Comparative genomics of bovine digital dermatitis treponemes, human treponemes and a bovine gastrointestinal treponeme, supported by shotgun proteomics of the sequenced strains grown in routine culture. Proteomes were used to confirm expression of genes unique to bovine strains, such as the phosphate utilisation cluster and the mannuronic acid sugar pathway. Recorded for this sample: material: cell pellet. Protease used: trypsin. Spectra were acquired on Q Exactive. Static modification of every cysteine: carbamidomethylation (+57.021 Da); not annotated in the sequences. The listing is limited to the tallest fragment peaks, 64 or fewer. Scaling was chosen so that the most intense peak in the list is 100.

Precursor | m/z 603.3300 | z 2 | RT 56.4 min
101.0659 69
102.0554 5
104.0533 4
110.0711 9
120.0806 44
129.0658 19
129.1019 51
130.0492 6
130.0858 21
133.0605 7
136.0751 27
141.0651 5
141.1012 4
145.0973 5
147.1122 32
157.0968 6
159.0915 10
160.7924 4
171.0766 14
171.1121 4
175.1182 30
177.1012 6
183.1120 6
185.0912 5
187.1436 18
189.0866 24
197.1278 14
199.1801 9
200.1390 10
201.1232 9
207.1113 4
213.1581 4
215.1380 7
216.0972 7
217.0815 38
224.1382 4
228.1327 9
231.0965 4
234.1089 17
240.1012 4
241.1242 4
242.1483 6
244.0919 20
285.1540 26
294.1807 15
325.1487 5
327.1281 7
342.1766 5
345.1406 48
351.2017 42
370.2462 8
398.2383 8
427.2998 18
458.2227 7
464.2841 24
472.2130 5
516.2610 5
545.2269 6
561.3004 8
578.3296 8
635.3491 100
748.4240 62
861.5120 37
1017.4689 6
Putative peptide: TDQLIGNIGFK
Reliability: 99%
Runners-up: nothing close
Chemical formula: C54H88N14O17; Calculated mass: 1204.6452 Da; Explained intensity: 57%; Backbone bonds with an ion: 9 of 10; Protein: N-acetyltransferase domain-containing protein (HMPREF9195_00130, A0AA87TG12); Neutral mass: 1204.645 Da
Fragment assignments:
101.0659 69 n/a
102.0554 5 n/a
104.0533 4 n/a
110.0711 9 n/a
120.0806 44 imm F
129.0658 19 n/a
129.1019 51 y1-H2O
130.0492 6 n/a
130.0858 21 y1-NH3
133.0605 7 n/a
136.0751 27 n/a
141.0651 5 n/a
141.1012 4 n/a
145.0973 5 n/a
147.1122 32 y1
157.0968 6 n/a
159.0915 10 n/a
160.7924 4 n/a
171.0766 14 n/a
171.1121 4 internal IG
175.1182 30 n/a
177.1012 6 n/a
183.1120 6 n/a
185.0912 5 n/a
187.1436 18 n/a
189.0866 24 a2
197.1278 14 n/a
199.1801 9 n/a
200.1390 10 internal NI-CO
201.1232 9 n/a
207.1113 4 n/a
213.1581 4 n/a
215.1380 7 n/a
216.0972 7 internal DQ-CO
217.0815 38 b2
224.1382 4 n/a
228.1327 9 internal NI
231.0965 4 n/a
234.1089 17 n/a
240.1012 4 n/a
241.1242 4 n/a
242.1483 6 internal QL
244.0919 20 internal DQ
285.1540 26 internal IGN
294.1807 15 y2
325.1487 5 n/a
327.1281 7 b3-H2O
342.1766 5 internal GNIG
345.1406 48 b3
351.2017 42 y3
370.2462 8 n/a
398.2383 8 internal LIGN
427.2998 18 n/a
458.2227 7 b4
464.2841 24 y4
472.2130 5 n/a
516.2610 5 n/a
545.2269 6 n/a
561.3004 8 y5-NH3
578.3296 8 y5
635.3491 100 y6
748.4240 62 n/a
861.5120 37 y8
1017.4689 6 n/a